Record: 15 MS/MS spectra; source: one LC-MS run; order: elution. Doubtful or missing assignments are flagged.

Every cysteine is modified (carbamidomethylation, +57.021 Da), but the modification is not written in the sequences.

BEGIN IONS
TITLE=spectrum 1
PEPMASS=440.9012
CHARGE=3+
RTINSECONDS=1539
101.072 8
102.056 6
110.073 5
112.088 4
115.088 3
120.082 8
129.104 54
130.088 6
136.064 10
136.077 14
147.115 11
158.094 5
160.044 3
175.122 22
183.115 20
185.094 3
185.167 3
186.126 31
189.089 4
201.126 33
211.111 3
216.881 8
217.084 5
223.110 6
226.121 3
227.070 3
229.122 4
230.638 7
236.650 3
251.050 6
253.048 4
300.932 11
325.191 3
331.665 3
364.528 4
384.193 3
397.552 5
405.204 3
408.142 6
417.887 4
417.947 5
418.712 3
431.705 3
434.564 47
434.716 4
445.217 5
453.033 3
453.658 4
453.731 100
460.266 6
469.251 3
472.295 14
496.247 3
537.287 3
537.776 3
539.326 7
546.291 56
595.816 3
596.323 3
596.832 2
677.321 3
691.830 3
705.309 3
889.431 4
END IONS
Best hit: EVGKPFSDRER via the M+1 peak - 99%
Cleavages seen: 7 of 10; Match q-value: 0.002
Fragment matches: a1 at 102.056, Imm-R-17 at 112.088, Imm-F at 120.082, y1-17 at 158.094, y1 at 175.122, internal GK at 186.126, a2 at 201.126, b2-18 at 211.111, b2 at 229.122, y3^2+ at 230.638, y5^2+ at 331.665, y9^3+ at 364.528, y10^3+ at 397.552, y6^2+ at 405.204, prec-18^3+ at 434.564, y7-17^2+ at 445.217, y7^2+ at 453.731, y3 at 460.266, y9-18^2+ at 537.287, y9-17^2+ at 537.776, y9^2+ at 546.291, y7-17 at 889.431

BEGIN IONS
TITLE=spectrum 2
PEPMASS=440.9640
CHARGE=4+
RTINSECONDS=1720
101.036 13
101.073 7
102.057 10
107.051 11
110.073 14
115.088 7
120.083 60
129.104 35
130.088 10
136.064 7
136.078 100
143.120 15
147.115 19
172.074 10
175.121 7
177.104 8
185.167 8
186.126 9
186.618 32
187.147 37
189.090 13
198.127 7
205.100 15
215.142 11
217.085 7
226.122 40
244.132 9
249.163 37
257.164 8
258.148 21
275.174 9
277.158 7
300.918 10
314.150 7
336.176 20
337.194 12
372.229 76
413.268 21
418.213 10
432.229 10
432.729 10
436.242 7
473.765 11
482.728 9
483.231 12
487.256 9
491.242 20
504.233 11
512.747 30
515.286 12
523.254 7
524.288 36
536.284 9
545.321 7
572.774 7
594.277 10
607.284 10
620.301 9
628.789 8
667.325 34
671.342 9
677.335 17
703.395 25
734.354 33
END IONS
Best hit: [Carbamyl]-GNVAHHHIDYSDPQK - 80%; alternatively something else - 20%
Fragment matches: b1 at 101.036, Imm-Q at 101.073, Imm-H at 110.073, y1-18 at 129.104, y1-17 at 130.088, Imm-Y at 136.078, y1 at 147.115, y3^2+ at 186.618, y4^2+ at 244.132, y2-18 at 257.164, y2-17 at 258.148, y2 at 275.174, b3 at 314.150, y3 at 372.229, y8^2+ at 483.231, y4 at 487.256, b5-18 at 504.233, b9^2+ at 512.747, b10^2+ at 594.277, y10^2+ at 620.301, b11-18^2+ at 628.789

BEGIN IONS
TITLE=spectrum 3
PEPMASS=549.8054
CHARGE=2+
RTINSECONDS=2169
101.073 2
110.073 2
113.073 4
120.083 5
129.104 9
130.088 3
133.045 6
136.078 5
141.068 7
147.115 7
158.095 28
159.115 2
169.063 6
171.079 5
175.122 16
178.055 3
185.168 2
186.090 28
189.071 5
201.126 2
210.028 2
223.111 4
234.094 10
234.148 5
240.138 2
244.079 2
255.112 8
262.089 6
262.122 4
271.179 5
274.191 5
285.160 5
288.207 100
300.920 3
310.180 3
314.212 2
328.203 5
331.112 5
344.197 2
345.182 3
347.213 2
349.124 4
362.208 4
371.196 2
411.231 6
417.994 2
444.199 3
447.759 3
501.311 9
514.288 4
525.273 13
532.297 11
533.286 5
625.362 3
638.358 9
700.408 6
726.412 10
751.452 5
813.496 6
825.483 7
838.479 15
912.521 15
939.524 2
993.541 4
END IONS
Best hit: NASVTTITYK via the M+1 peak - 99%
Cleavages seen: 7 of 9; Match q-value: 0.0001
Fragment matches: y1-18 at 129.104, y1-17 at 130.088, Imm-Y at 136.078, y1 at 147.115, a2 at 158.095, b2-17 at 169.063, b2 at 186.090, b3-18 at 255.112, y2 at 310.180, y3 at 411.231, y8-18^2+ at 447.759, y5 at 625.362, y6 at 726.412, y7 at 825.483, y8 at 912.521

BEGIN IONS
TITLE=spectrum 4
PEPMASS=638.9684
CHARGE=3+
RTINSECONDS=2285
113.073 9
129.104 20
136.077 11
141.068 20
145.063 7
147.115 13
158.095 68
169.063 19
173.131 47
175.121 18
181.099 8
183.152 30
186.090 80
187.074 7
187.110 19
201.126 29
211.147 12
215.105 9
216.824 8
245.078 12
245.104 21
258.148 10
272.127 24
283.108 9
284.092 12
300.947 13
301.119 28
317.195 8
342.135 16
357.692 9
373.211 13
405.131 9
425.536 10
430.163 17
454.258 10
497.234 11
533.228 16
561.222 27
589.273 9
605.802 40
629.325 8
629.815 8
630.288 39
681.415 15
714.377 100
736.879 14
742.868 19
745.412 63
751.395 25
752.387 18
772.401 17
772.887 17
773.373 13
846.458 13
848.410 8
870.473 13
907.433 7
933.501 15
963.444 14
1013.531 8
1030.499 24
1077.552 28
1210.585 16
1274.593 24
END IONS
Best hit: NADEPIPM[Oxidation]CGVPYHAAR via the M+1 peak - 99%
Cleavages seen: 11 of 16; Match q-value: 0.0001
Fragment matches: Imm-Y at 136.077, a2 at 158.095, b2-17 at 169.063, y1 at 175.121, b2 at 186.090, b3-18 at 283.108, b3-17 at 284.092, b3 at 301.119, y3 at 317.195, internal DEP at 342.135, y6^2+ at 357.692, internal PM[Oxidation]C at 405.131, b4 at 430.163, y4 at 454.258, internal PM[Oxidation]CGV at 561.222, y10^2+ at 589.273, y6 at 714.377, y13^2+ at 742.868, y8 at 870.473, y9 at 1030.499, y11 at 1274.593

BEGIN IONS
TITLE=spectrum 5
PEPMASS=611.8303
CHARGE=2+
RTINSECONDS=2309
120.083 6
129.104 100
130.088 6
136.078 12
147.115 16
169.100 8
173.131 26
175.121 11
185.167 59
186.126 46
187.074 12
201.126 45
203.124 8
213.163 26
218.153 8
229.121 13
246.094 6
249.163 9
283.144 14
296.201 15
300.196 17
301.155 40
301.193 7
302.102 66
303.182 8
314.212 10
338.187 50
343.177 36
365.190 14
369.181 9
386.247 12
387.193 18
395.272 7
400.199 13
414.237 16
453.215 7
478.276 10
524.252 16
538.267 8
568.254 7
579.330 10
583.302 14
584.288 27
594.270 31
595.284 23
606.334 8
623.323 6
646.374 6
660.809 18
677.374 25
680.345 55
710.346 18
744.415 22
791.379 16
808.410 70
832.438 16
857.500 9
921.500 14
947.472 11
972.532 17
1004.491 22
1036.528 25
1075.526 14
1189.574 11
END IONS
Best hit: GKDIMAQIM[Oxidation]AK via the M+1 peak - 99%
Cleavages seen: 9 of 10; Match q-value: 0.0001
Fragment matches: y1-18 at 129.104, y1-17 at 130.088, y1 at 147.115, b2-17 at 169.100, b2 at 186.126, y2-17 at 201.126, y2 at 218.153, b3-18 at 283.144, b3 at 301.155, y3-64 at 301.193, y3 at 365.190, a4 at 386.247, b4 at 414.237, y4 at 478.276, b10^2+ at 538.267, prec-64^2+ at 579.330, y5 at 606.334, y6 at 677.374, y7-64 at 744.415, y7-17 at 791.379, y7 at 808.410, y8-64 at 857.500, y8 at 921.500, y9-64 at 972.532, b9 at 1004.491, y9 at 1036.528, b10 at 1075.526

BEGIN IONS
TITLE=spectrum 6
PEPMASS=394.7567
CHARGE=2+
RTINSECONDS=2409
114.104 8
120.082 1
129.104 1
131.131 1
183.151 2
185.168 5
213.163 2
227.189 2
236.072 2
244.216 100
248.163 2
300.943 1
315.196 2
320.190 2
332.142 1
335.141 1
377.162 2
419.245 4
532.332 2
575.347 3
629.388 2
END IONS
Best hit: no reliable match

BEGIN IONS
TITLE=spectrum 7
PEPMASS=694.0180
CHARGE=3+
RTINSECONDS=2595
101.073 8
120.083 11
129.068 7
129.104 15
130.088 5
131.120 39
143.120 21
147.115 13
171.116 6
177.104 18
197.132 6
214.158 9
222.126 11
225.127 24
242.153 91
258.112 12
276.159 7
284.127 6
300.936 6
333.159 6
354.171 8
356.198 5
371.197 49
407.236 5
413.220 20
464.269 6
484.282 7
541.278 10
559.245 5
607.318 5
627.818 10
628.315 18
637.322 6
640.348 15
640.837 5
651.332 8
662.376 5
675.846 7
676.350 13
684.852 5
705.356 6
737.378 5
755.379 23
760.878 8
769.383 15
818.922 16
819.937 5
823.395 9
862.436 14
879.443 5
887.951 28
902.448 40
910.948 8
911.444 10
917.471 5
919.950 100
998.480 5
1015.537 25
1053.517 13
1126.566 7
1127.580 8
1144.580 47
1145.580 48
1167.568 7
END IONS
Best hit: AGIN[Deamidated]SVQELTDKSEAEM[Oxidation]IK - 98%
Cleavages seen: 12 of 18; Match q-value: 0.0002
Fragment matches: a2 at 101.073, b2 at 129.068, y1-18 at 129.104, y1-17 at 130.088, y1 at 147.115, a3 at 214.158, b3 at 242.153, internal QEL at 371.197, y3 at 407.236, y5 at 607.318, y11^2+ at 640.837, y17^3+ at 651.332, y12^2+ at 705.356, b14^2+ at 737.378, y13-17^2+ at 760.878, y13^2+ at 769.383, y14^2+ at 818.922, y7 at 823.395, y15^2+ at 862.436, y16-64^2+ at 887.951, y16-18^2+ at 910.948, y16-17^2+ at 911.444, y16^2+ at 919.950, y10 at 1167.568

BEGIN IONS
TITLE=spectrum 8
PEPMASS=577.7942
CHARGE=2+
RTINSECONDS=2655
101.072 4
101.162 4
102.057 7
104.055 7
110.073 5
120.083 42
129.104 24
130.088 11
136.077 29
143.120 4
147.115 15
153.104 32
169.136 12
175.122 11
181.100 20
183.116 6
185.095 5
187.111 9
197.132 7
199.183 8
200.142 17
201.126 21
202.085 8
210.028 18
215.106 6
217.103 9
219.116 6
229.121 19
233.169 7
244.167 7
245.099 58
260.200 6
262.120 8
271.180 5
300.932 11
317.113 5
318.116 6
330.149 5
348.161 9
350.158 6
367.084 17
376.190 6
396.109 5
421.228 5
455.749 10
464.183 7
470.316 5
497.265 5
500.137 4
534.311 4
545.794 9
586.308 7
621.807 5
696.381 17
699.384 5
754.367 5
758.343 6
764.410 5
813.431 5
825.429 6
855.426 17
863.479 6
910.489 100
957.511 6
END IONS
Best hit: PM[Oxidation]PNLYFTR - 98%
Cleavages seen: 5 of 8; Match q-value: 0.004
Fragment matches: Imm-M at 104.055, Imm-F at 120.083, Imm-Y at 136.077, y1 at 175.122, b2-64 at 181.100, a2 at 217.103, b2 at 245.099, y7^2+ at 455.749, prec-64^2+ at 545.794, y4 at 586.308, y5 at 699.384, y6 at 813.431, y7 at 910.489

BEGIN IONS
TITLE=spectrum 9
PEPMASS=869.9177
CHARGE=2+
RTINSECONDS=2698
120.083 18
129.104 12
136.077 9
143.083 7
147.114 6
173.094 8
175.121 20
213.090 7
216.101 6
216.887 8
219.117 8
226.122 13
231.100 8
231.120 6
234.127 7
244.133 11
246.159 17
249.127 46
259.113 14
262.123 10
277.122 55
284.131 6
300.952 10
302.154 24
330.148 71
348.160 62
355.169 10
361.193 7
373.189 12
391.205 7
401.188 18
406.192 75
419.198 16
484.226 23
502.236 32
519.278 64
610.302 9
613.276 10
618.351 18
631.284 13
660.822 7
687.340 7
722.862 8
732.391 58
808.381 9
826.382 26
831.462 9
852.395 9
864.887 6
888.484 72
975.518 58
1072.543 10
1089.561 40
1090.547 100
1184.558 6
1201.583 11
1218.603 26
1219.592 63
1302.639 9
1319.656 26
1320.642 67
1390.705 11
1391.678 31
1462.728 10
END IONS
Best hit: EFAATEN[Deamidated]SGVNVICAR - 98%
Cleavages seen: 14 of 15; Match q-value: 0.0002
Fragment matches: Imm-F at 120.083, internal AA at 143.083, internal AT at 173.094, y1 at 175.121, internal TE-18 at 213.090, internal FA at 219.117, internal AAT-18 at 226.122, internal TE at 231.100, internal AAT at 244.133, y2 at 246.159, a2 at 249.127, b2-18 at 259.113, b2 at 277.122, b3-18 at 330.148, b3 at 348.160, a4 at 391.205, b4-18 at 401.188, y3 at 406.192, b4 at 419.198, b5-18 at 502.236, y4 at 519.278, y11^2+ at 610.302, y5 at 618.351, b6-18 at 631.284, y12^2+ at 660.822, y13-18^2+ at 687.340, y14-18^2+ at 722.862, y6 at 732.391, y7 at 831.462, y8 at 888.484, y9 at 975.518, y10-18 at 1072.543, y10 at 1090.547, y11-18 at 1201.583, y11 at 1219.592, y12-18 at 1302.639, y12 at 1320.642, y13 at 1391.678, y14 at 1462.728

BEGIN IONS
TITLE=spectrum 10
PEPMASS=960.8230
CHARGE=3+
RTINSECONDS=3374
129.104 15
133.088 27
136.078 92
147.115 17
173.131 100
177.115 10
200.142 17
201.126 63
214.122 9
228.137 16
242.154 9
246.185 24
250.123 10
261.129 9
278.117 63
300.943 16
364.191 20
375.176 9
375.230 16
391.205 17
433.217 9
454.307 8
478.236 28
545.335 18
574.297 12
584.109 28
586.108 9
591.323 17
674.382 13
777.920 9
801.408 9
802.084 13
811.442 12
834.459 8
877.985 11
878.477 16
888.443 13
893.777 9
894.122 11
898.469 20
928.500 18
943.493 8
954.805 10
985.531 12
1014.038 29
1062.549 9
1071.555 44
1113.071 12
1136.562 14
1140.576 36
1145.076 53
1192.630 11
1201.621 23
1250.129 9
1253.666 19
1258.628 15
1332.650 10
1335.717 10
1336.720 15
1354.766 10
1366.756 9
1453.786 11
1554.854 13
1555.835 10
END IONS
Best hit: SIYNLM[Oxidation]DGNTSLTSLINQSHEGIEVK via the M+1 peak - 99%
Cleavages seen: 22 of 25; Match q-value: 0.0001
Fragment matches: y1-18 at 129.104, Imm-Y at 136.078, y1 at 147.115, a2 at 173.131, internal NL-28 at 200.142, b2 at 201.126, internal NL at 228.137, y2 at 246.185, internal YN-28 at 250.123, internal LM[Oxidation] at 261.129, internal YN at 278.117, b3 at 364.191, internal NLM[Oxidation] at 375.176, y3 at 375.230, internal IYN at 391.205, b4 at 478.236, y5 at 545.335, b5-17 at 574.297, b5 at 591.323, y6 at 674.382, y14^2+ at 777.920, y7 at 811.442, y15^2+ at 834.459, y16^2+ at 877.985, y24^3+ at 893.777, y8 at 898.469, y17^2+ at 928.500, prec-17^3+ at 954.805, y18^2+ at 985.531, y19^2+ at 1014.038, y20-18^2+ at 1062.549, y20^2+ at 1071.555, y21-64^2+ at 1113.071, y21-17^2+ at 1136.562, y10 at 1140.576, y21^2+ at 1145.076, y22^2+ at 1201.621, y23-17^2+ at 1250.129, y11 at 1253.666, y23^2+ at 1258.628, y12 at 1366.756, y13 at 1453.786, y14 at 1554.854

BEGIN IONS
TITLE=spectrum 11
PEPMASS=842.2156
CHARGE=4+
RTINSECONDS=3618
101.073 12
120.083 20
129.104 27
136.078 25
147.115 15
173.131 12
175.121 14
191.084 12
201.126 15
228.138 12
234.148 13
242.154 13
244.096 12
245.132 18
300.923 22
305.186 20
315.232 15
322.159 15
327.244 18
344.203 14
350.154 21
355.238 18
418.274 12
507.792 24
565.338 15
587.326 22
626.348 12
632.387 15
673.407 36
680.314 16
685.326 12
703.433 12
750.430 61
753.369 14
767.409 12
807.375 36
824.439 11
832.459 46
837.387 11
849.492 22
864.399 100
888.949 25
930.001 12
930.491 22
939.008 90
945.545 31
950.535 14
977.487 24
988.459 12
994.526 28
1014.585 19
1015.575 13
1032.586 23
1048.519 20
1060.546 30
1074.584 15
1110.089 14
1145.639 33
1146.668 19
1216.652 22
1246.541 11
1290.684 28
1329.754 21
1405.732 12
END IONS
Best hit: LNKYLAEISLVDQPFVKDPDQTVGQFLASK via the M+2 peak - 99%
Cleavages seen: 20 of 29; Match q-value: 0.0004
Fragment matches: Imm-Q at 101.073, Imm-F at 120.083, y1-18 at 129.104, Imm-Y at 136.078, y1 at 147.115, y4-17^2+ at 201.126, b2 at 228.138, y2 at 234.148, internal DQ at 244.096, internal PF at 245.132, y3 at 305.186, internal PFV at 344.203, y4 at 418.274, b9-18^2+ at 507.792, y5 at 565.338, internal PFVKD at 587.326, y17^3+ at 626.348, b5 at 632.387, b6 at 703.433, y7 at 750.430, y14^2+ at 767.409, b7 at 832.459, y8 at 849.492, y17-18^2+ at 930.001, y17-17^2+ at 930.491, y17^2+ at 939.008, b8 at 945.545, y9 at 950.535, y18-17^2+ at 994.526, b9-18 at 1014.585, b9-17 at 1015.575, b9 at 1032.586, y19^2+ at 1060.546, y20^2+ at 1110.089, y12 at 1290.684, y13 at 1405.732

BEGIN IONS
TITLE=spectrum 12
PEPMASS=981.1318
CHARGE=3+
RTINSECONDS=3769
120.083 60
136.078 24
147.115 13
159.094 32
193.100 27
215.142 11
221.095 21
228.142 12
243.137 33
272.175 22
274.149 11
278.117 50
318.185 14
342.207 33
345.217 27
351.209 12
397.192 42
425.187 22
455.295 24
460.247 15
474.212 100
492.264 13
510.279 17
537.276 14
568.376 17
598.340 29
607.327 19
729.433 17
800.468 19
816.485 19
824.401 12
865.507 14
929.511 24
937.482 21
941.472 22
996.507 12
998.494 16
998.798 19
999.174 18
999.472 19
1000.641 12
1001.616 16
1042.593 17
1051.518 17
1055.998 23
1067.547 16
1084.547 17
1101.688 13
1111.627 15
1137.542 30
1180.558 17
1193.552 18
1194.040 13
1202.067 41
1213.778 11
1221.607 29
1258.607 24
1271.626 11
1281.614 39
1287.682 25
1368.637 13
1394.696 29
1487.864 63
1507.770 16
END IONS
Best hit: GYGFIEYNDGEDLFVHFTGIEGEGFK via the M+1 peak - 90%
Cleavages seen: 13 of 25; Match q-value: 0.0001
Fragment matches: Imm-F at 120.083, Imm-Y at 136.078, y1 at 147.115, a2 at 193.100, b2 at 221.095, b3 at 278.117, internal GFI at 318.185, y3 at 351.209, a4 at 397.192, b4 at 425.187, y5 at 537.276, y9 at 937.482, y17^2+ at 941.472, y19^2+ at 1055.998, y10 at 1084.547, y20^2+ at 1137.542, b21-18^2+ at 1193.552, b21-17^2+ at 1194.040, y21^2+ at 1202.067, y11 at 1221.607, y22^2+ at 1258.607

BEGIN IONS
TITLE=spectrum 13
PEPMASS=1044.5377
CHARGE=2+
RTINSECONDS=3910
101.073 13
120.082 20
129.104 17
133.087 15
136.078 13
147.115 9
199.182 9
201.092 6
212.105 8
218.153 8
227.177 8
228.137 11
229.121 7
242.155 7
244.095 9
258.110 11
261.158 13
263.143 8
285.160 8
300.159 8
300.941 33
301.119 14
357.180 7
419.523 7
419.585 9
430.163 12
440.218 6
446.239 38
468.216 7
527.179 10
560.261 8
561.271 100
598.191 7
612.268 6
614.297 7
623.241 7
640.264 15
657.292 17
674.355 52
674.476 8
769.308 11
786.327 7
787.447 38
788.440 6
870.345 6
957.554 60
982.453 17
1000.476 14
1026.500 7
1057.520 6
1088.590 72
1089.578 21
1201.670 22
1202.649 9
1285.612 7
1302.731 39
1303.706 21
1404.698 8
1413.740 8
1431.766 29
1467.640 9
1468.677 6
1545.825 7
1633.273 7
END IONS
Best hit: GDQENLETIMGLIIN[Deamidated]GGNAK - 99%
Cleavages seen: 13 of 19; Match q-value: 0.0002
Fragment matches: Imm-Q at 101.073, y1-18 at 129.104, y1 at 147.115, internal LI-28 at 199.182, y2 at 218.153, internal LI at 227.177, internal NL at 228.137, internal IN[Deamidated] at 229.121, internal DQ at 244.095, internal QE at 258.110, b3 at 301.119, internal ENL at 357.180, b4 at 430.163, y5 at 446.239, b5-17 at 527.179, y6 at 561.271, b6-17 at 640.264, b6 at 657.292, y7 at 674.355, b7-17 at 769.308, b7 at 786.327, y8 at 787.447, b8-17 at 870.345, y10 at 957.554, b9-18 at 982.453, b9 at 1000.476, y11 at 1088.590, y12 at 1201.670, y13 at 1302.731, y14-18 at 1413.740, y14 at 1431.766

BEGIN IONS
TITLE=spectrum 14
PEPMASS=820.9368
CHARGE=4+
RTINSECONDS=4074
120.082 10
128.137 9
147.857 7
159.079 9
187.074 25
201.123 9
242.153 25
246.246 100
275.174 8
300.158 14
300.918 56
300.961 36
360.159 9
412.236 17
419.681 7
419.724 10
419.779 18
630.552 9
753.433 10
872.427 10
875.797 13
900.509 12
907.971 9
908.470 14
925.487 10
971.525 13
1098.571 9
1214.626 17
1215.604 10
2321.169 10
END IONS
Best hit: GEIQLDPFITHTLPFDQINEAFDLLHAGK via the M+1 peak - 85%; alternatively something else - 15%
Cleavages seen: 9 of 28; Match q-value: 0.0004
Fragment matches: Imm-F at 120.082, a2 at 159.079, b2 at 187.074, y3 at 275.174, b3 at 300.158, internal DPF at 360.159, y4 at 412.236, y7 at 753.433, y8 at 900.509, y16^2+ at 907.971, y16^2+ iso1 at 908.470, y9 at 971.525, y11 at 1214.626

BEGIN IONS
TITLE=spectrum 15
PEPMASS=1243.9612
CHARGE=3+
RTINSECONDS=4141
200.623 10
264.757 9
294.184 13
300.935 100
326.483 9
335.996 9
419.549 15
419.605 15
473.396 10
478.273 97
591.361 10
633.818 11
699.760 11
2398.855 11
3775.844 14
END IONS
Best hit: QPQVGDTIADQIAEQLELTSDDPTQWDAAIPSFK via the M+2 peak - 55%; alternatively something else - 45%
Fragment matches: y2 at 294.184, y4 at 478.273, y5 at 591.361

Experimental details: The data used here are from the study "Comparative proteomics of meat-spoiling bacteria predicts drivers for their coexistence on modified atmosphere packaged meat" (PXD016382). Conditions of this sample: material: bacterial cells; medium: meat simulation medium; time: exponential growth phase. Peptides were generated by digestion with trypsin. The instrument in this experiment was Q Exactive HF-X; ions were fragmented by HCD.